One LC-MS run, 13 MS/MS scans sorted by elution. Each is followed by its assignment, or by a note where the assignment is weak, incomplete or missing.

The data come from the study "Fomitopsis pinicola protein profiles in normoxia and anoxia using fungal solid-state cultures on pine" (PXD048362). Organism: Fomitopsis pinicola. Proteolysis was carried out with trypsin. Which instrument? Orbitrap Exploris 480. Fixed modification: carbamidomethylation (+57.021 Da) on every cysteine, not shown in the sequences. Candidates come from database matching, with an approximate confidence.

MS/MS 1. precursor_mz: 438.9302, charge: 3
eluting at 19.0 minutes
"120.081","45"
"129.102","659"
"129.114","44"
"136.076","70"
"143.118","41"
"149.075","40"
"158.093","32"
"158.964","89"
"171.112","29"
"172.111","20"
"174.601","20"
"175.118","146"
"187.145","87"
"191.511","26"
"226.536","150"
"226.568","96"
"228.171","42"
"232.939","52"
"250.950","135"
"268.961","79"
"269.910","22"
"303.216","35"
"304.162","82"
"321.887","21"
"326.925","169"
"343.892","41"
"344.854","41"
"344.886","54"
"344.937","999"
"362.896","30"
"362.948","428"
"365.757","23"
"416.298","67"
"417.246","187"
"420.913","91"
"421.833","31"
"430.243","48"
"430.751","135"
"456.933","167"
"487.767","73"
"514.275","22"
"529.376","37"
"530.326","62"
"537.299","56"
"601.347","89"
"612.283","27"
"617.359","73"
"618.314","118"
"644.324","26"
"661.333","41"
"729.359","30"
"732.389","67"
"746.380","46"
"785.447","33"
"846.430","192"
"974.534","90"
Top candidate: IKVKNDSLIER (0.99)
Peaks accounted for: [(129.114, "imm R"), (158.093, "y1-NH3"), (175.118, "y1"), (304.162, "y2"), (417.246, "y3"), (487.767, "y8 2+"), (530.326, "y4"), (537.299, "y9 2+"), (601.347, "y10 2+"), (617.359, "y5"), (732.389, "y6"), (785.447, "b7"), (846.430, "y7"), (974.534, "y8")]

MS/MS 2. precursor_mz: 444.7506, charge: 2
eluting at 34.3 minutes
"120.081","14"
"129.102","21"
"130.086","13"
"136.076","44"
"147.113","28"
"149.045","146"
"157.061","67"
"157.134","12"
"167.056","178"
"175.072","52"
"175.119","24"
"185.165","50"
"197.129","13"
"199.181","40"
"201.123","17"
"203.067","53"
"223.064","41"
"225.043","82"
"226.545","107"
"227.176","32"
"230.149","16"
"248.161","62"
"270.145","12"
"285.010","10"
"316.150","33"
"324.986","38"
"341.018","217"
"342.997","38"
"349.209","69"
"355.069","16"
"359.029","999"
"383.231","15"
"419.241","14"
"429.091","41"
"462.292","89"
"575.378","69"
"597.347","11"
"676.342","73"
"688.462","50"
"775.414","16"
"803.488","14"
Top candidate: IVGAEPFR (0.90)
Peaks accounted for: [(120.081, "imm F"), (175.119, "y1"), (185.165, "a2"), (419.241, "y3"), (676.342, "y6"), (775.414, "y7")]

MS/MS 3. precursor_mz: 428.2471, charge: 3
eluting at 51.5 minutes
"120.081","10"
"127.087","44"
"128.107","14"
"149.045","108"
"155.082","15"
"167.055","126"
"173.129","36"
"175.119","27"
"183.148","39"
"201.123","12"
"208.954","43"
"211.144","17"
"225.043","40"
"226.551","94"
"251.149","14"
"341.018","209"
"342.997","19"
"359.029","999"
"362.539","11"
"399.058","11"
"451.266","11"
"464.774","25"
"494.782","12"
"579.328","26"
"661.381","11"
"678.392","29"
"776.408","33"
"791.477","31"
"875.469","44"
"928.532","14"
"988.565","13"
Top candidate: GPSIHLVQYLR (0.90)
Peaks accounted for: [(127.087, "a2"), (155.082, "b2"), (175.119, "y1"), (451.266, "y3"), (464.774, "y7 2+"), (579.328, "y4"), (678.392, "y5"), (791.477, "y6"), (928.532, "y7")]

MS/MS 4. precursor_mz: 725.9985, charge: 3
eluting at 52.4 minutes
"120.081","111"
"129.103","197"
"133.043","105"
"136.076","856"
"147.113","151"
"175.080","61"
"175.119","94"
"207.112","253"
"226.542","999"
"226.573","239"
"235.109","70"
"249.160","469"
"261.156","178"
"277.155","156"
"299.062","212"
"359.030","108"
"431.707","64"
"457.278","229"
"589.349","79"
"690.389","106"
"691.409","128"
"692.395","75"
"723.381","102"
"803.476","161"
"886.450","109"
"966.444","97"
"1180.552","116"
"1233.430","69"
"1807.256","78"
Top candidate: IYSFNEGNAMYYHEPVNK (0.90)
Peaks accounted for: [(120.081, "imm F"), (129.103, "y1-H2O"), (136.076, "imm Y"), (147.113, "y1"), (207.112, "internal-SF-CO"), (235.109, "internal-SF"), (249.160, "a2"), (261.156, "y2"), (277.155, "b2"), (457.278, "y4"), (723.381, "y6"), (886.450, "y7"), (1180.552, "y9")]

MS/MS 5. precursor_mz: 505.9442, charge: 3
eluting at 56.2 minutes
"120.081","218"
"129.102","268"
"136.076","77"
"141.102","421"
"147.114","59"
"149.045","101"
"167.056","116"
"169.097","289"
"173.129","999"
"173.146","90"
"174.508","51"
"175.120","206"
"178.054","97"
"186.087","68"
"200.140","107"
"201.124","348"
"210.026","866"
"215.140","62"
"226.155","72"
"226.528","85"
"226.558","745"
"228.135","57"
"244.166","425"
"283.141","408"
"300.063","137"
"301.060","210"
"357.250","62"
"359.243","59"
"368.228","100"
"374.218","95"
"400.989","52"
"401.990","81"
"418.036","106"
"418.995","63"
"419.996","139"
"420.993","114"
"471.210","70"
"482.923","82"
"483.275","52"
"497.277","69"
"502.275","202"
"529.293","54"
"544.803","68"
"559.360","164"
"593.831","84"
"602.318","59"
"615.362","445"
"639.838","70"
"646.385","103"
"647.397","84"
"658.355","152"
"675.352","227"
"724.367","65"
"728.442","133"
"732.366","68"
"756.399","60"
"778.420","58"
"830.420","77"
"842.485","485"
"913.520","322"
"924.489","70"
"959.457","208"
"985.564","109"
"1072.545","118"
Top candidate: SLEVSFRPQDLPK (0.90)
Peaks accounted for: [(120.081, "imm F"), (129.102, "y1-H2O"), (147.114, "y1"), (173.129, "a2"), (201.124, "b2"), (226.155, "y2-H2O"), (244.166, "y2"), (357.250, "y3"), (529.293, "internal-FRPQ"), (593.831, "y10 2+"), (658.355, "y11 2+")]
Likely also present: LSAKEPELSSLLAR, charge 3, m/z 505.29; its peaks: y1 175.120, y3 359.243, y5 559.360, y6 646.385, y9 985.564

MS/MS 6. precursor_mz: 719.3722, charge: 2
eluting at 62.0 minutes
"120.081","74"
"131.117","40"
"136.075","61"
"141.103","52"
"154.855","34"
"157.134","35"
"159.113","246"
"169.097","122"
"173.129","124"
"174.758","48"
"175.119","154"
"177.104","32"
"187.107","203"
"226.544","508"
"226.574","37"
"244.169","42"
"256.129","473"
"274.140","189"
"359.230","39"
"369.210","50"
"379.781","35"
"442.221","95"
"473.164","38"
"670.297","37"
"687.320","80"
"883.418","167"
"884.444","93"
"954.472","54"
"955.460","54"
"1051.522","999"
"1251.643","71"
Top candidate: SVSIPAPVYYADR (0.99)
Peaks accounted for: [(136.075, "imm Y"), (159.113, "a2"), (169.097, "b2-H2O"), (175.119, "y1"), (187.107, "b2"), (256.129, "b3-H2O"), (274.140, "b3"), (369.210, "b4-H2O"), (442.221, "y7 2+"), (687.320, "y5"), (883.418, "y7"), (954.472, "y8"), (1051.522, "y9"), (1251.643, "y11")]

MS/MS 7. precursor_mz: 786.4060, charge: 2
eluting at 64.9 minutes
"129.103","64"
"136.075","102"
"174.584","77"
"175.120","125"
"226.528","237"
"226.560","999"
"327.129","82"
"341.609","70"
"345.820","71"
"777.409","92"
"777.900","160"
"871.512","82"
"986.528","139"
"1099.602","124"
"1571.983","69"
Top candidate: QSQELDQLVQEVR (0.90)
Peaks accounted for: [(175.120, "y1"), (327.129, "b3-NH3"), (777.409, "p-H2O 2+"), (777.900, "p-NH3 2+"), (871.512, "y7"), (986.528, "y8"), (1099.602, "y9")]

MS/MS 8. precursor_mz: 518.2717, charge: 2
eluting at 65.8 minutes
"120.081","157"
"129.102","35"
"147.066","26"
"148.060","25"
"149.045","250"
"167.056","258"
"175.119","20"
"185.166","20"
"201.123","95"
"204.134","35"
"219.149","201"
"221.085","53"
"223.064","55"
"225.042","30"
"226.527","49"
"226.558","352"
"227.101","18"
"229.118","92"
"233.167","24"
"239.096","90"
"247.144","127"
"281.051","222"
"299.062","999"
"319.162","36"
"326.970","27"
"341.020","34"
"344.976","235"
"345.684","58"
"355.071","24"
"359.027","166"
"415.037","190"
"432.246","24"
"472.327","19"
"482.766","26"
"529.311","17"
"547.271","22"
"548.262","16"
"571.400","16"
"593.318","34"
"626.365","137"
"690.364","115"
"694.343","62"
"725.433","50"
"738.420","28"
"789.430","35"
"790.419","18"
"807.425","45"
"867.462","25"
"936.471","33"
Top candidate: VEIFDLDGK (0.90)
Peaks accounted for: [(120.081, "imm F"), (129.102, "y1-H2O"), (201.123, "a2"), (204.134, "y2"), (229.118, "b2"), (319.162, "y3"), (432.246, "y4"), (547.271, "y5"), (694.343, "y6"), (807.425, "y7"), (936.471, "y8")]

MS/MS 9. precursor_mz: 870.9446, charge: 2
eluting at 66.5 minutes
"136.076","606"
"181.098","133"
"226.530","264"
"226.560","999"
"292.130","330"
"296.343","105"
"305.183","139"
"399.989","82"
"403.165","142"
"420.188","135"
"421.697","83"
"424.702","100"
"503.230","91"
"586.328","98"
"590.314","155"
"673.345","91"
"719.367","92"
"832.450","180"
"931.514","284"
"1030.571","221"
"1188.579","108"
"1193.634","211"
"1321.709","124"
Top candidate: GAYQQYVVLEADVSAK (0.99)
Peaks accounted for: [(136.076, "imm Y"), (292.130, "b3"), (305.183, "y3"), (403.165, "b4-NH3"), (420.188, "b4"), (590.314, "y6"), (719.367, "y7"), (832.450, "y8"), (931.514, "y9"), (1030.571, "y10"), (1193.634, "y11"), (1321.709, "y12")]

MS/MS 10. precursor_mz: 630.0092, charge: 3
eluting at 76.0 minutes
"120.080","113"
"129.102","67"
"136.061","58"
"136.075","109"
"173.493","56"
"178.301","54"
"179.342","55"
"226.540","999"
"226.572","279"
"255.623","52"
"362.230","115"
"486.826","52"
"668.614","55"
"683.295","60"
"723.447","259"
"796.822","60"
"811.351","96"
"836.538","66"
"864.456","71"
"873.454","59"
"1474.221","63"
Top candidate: HIMDGQELQLPPAILGR (0.60)
Peaks accounted for: [(362.230, "y7 2+"), (723.447, "y7"), (811.351, "b7"), (836.538, "y8")]

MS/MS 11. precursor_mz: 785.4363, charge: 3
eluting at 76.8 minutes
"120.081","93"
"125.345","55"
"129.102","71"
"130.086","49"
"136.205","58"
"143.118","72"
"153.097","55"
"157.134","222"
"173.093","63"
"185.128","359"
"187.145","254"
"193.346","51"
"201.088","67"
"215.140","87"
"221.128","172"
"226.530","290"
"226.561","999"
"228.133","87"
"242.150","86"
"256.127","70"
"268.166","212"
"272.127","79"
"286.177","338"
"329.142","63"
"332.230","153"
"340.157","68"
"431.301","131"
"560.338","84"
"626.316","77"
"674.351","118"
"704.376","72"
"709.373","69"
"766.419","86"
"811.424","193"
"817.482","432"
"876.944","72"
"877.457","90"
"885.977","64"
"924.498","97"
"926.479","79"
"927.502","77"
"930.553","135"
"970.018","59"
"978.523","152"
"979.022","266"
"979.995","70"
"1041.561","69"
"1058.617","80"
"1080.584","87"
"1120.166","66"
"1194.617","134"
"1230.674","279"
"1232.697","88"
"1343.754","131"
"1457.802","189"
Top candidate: LATLGGAEALNLGDQIGSIEVGKK (0.99)
Peaks accounted for: [(129.102, "y1-H2O"), (130.086, "y1-NH3"), (157.134, "a2"), (173.093, "internal-AT"), (185.128, "b2"), (187.145, "internal-TL-CO"), (201.088, "internal-AE"), (215.140, "internal-TL"), (228.133, "internal-LN"), (242.150, "internal-QI"), (268.166, "b3-H2O"), (272.127, "internal-AEA"), (286.177, "b3"), (332.230, "y3"), (431.301, "y4"), (560.338, "y5"), (766.419, "b9-H2O"), (817.482, "y8"), (877.457, "y17-NH3 2+"), (885.977, "y17 2+"), (930.553, "y9"), (970.018, "y20-NH3 2+"), (978.523, "y20 2+"), (979.022, "y20 2+ M+1"), (1058.617, "y10"), (1230.674, "y12"), (1343.754, "y13"), (1457.802, "y14")]

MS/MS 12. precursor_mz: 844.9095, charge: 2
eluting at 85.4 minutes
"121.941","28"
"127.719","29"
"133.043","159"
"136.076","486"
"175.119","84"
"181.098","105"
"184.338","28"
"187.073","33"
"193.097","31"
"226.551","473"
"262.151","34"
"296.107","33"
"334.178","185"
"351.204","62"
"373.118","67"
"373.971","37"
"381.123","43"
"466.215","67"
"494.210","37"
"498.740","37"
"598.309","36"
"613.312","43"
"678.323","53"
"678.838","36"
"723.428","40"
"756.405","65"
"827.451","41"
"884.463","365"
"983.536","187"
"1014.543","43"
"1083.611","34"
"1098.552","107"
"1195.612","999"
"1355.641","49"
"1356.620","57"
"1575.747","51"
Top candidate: IGYCPDVGASFFLSR (0.99)
Peaks accounted for: [(133.043, "imm C(cam)"), (136.076, "imm Y"), (175.119, "y1"), (262.151, "y2"), (334.178, "b3"), (373.118, "internal-CPD"), (381.123, "internal-GYC"), (466.215, "a4"), (494.210, "b4"), (598.309, "y11 2+"), (678.323, "y12 2+"), (756.405, "y6"), (827.451, "y7"), (884.463, "y8"), (983.536, "y9"), (1098.552, "y10"), (1195.612, "y11"), (1355.641, "y12"), (1575.747, "y14")]

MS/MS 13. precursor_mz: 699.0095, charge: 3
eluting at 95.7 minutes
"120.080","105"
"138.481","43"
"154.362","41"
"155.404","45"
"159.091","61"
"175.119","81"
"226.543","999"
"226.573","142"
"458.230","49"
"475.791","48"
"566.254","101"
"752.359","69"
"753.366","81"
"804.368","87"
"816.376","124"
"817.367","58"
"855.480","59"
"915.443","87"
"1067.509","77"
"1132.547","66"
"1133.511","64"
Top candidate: LHCYELVLDSLSVFEDR (0.90)
Peaks accounted for: [(120.080, "imm F"), (175.119, "y1"), (458.230, "b7 2+"), (566.254, "y4"), (752.359, "y6"), (816.376, "b6"), (915.443, "b7"), (1067.509, "y9")]